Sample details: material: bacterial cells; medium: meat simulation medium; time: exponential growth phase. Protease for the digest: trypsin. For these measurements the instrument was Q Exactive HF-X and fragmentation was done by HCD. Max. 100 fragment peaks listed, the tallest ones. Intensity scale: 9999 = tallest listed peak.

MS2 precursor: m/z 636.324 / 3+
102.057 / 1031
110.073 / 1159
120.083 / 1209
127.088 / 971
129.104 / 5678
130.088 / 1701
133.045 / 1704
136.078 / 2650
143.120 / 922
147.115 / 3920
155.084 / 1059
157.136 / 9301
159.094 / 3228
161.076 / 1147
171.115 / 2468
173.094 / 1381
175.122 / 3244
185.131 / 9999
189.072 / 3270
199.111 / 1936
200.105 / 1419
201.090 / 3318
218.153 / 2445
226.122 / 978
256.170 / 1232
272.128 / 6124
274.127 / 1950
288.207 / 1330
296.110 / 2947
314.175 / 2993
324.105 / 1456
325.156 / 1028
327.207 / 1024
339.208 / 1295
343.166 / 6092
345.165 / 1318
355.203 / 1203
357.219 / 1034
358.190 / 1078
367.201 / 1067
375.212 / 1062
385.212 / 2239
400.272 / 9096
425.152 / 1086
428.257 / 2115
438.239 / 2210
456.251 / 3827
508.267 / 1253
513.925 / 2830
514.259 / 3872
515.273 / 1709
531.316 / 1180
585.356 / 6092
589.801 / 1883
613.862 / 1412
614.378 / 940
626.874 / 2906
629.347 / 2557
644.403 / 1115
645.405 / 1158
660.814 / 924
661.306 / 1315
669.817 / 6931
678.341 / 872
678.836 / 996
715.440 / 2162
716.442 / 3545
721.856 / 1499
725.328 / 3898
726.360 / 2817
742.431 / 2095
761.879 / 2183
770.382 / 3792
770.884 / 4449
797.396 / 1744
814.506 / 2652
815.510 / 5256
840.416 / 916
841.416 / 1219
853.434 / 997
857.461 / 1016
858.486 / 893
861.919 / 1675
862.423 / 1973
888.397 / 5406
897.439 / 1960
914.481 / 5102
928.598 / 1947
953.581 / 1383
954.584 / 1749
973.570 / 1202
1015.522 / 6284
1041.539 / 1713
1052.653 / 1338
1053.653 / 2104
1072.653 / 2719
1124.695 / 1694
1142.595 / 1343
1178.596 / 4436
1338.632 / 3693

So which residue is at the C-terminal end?
R = arginine.

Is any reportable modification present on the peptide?
Modified: yes (carbamidomethylation on C7).

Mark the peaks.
{"y1": 175.122, "y3": 400.272, "y5": 629.347, "y6": 742.431, "y7": 857.461, "y8": 914.481, "y9": 1015.522, "y9²⁺": 508.267, "y10": 1178.596, "y10²⁺": 589.801, "y11": 1338.632, "y11²⁺": 669.817, "y12²⁺": 726.360, "y13²⁺": 761.879, "y14²⁺": 797.396, "y15²⁺": 861.919, "y16²⁺": 897.439, "b2": 185.131, "b3": 314.175, "b4": 385.212, "b5": 456.251, "y11-H2O²⁺": 660.814, "y11-NH3²⁺": 661.306, "b4-H2O": 367.201, "b5-H2O": 438.239, "a2": 157.136, "a4": 357.219, "a5": 428.257, "int AAI": 256.170, "int AEA": 272.128, "int AIC[+57.0215]": 345.165, "int C[+57.0215]YT": 425.152, "E immonium": 102.057, "C(cam) immonium": 133.045, "Y immonium": 136.078, "y15²⁺ iso1": 862.423}

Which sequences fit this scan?
IAEAAIC[+57.0215]YTGDINDPKR
Estimated confidence: confident, 99%
Runners-up: none
Probably mixed in: TPGSIVAIRPMK (2+, m/z 635.38): y1 147.115, b2 199.111, b4 343.166, y3 375.212, y4 531.316, y5 644.403, y6 715.440, y7 814.506